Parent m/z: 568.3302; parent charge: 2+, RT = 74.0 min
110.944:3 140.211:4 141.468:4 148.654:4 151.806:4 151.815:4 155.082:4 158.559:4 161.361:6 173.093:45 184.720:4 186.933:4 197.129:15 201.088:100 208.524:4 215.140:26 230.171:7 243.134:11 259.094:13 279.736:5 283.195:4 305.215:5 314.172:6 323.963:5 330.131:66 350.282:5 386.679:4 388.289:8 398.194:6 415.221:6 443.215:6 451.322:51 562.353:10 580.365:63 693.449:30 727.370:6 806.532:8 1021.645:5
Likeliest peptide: AEEILEK[TMTpro] [98%]
Monoisotopic mass: 1134.6457 Da
Matched intensity: 78%
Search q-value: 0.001
From protein: Large ribosomal subunit protein uL5 (Rpl11, Q9CXW4)
Protein positions: 79-85
Fragment annotation: 201.088: b2 | 330.131: b3 | 580.365: y2 | 451.322: y1 | 173.093: a2 | 693.449: y3 | 215.140: int(EI-CO) | 259.094: int(EE) | 243.134: int(EI) | 562.353: y2-H2O | 806.532: y4 | 415.221: a4 | 443.215: b4 | 305.215: intact tag

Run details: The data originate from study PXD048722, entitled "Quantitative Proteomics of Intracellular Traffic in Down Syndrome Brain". The sample was taken from Mus musculus. Conditions of this sample: strain: Ts65Dn x B6C3F1 offspring; material: cerebral cortex synaptic fraction; extract: Triton-insoluble synaptic fraction. Proteolytic enzyme: trypsin. Note that the instrument was Orbitrap Fusion.